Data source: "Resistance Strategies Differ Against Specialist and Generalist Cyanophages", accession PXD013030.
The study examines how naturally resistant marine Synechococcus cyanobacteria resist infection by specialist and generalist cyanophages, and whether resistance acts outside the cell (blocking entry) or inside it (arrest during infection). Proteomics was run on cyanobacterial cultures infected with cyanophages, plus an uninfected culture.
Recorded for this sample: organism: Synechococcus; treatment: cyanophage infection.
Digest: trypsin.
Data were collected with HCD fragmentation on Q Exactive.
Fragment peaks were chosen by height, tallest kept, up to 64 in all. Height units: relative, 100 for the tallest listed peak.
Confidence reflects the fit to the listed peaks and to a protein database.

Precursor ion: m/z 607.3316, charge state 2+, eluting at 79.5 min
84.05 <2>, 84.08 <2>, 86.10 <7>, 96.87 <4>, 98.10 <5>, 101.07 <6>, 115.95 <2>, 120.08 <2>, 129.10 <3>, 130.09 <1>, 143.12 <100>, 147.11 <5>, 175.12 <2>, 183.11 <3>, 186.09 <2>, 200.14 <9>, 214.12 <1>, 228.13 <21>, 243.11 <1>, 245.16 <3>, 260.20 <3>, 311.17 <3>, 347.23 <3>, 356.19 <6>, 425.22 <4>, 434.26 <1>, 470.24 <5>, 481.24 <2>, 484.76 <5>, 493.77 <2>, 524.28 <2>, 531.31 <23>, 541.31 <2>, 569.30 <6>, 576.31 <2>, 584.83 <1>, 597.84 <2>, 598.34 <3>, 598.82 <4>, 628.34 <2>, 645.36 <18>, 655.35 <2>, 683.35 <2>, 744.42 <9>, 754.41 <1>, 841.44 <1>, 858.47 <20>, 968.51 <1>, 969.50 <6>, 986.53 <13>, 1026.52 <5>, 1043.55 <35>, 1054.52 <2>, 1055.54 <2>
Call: (+57.02)-IGQNVNPSSIK (prob. 75%)
Measured neutral mass: 1212.649 Da
Fragment annotation: 84.05 = immonium Q-NH3; 84.08 = immonium K-NH3; 86.10 = immonium L/I; 101.07 = immonium Q; 129.10 = y1-H2O; 130.09 = y1-NH3; 143.12 = a1; 147.11 = y1; 186.09 = internal GQ; 200.14 = a2; 214.12 = internal NV; 228.13 = b2; 243.11 = internal QN; 260.20 = y2; 311.17 = internal VNP; 347.23 = y3; 356.19 = b3; 425.22 = internal NVNP; 434.26 = y4; 470.24 = b4; 484.76 = y9-H2O++; 493.77 = y9++; 531.31 = y5; 541.31 = a5; 569.30 = b5; 598.82 = precursor-NH3++; 645.36 = y6; 683.35 = b6; 744.42 = y7; 841.44 = y8-NH3; 858.47 = y8; 968.51 = y9-H2O; 969.50 = y9-NH3; 986.53 = y9; 1026.52 = y10-NH3; 1043.55 = y10